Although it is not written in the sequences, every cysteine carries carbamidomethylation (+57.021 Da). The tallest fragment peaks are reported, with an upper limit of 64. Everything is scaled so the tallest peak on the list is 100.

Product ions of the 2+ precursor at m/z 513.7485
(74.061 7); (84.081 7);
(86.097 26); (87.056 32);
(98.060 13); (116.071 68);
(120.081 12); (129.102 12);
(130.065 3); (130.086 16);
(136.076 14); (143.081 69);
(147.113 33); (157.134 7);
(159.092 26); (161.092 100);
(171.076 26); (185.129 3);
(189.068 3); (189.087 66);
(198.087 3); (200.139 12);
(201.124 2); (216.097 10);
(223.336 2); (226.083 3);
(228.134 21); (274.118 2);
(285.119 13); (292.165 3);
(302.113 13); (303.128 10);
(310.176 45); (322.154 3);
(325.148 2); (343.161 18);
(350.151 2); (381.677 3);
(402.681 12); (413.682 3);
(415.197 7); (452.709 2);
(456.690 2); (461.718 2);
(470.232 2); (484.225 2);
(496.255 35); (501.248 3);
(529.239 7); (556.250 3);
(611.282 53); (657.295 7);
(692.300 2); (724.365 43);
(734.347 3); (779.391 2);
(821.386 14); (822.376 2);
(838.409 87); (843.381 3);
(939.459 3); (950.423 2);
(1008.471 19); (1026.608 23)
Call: STNLDWYK (almost certain)
Mods: none
Precursor error: +0.6 ppm
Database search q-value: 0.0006
What each peak is:
147.11,y1
310.18,y2
496.26,y3
611.28,y4
724.37,y5
838.41,y6
939.46,y7
470.23,y7(2+)
189.09,b2
303.13,b3
129.10,y1-H2O
130.09,y1-NH3
292.17,y2-H2O
821.39,y6-NH3
461.72,y7-NH3(2+)
171.08,b2-H2O
285.12,b3-H2O
161.09,a2
198.09,internal TN-H2O
200.14,internal NL-CO
216.10,internal TN
228.13,internal NL
274.12,internal DW-CO
302.11,internal DW
322.15,internal WY-CO
343.16,internal NLD
350.15,internal WY
415.20,internal LDW
529.24,internal NLDW
74.06,T immonium
84.08,K-NH3 immonium
86.10,L/I immonium
87.06,N immonium
136.08,Y immonium
159.09,W immonium

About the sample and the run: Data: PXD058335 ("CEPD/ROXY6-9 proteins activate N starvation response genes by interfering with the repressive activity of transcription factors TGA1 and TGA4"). Biological source: Arabidopsis thaliana. Conditions of this sample: strain: Col-0; material: root; treatment: biotin 150 µM, 1 h; extract: streptavidin pull-down of biotinylated proteins. Protease for the digest: trypsin. The instrument was Q Exactive HF. The peak lists were processed by MaxQuant, which moves fragments of known charge to their 1+ m/z.